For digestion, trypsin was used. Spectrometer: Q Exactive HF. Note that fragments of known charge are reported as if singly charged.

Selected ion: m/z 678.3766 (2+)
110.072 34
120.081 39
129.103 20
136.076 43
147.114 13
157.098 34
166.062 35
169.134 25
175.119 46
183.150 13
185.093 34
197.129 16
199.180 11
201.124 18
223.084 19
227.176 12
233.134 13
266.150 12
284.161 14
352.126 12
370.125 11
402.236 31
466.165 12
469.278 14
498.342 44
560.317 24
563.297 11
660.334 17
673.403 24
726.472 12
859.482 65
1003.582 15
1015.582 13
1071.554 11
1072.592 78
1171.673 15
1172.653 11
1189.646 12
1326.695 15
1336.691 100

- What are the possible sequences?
  SPVGGVWLSGQIR
Est. probability: 0.99

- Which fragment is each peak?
  157.098 a2, 175.119 y1, 185.093 b2, 266.150 b3-H2O, 284.161 b3, 560.317 y5, 673.403 y6, 859.482 y7, 1072.592 y10, 1171.673 y11

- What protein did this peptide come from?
  Actin-related protein 4 (SMACR_05805, A0A8S8ZLA6), residues 219 to 231.

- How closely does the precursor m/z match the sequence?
  The calculated value is m/z 678.3751, and the resulting error is +2.1 ppm.

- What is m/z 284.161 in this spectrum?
  m/z 284.161 is labelled b3, which refers to the first 3 residues (SPV), charge 1+.

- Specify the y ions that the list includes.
  y1, y5, y6, y7, y10 and y11.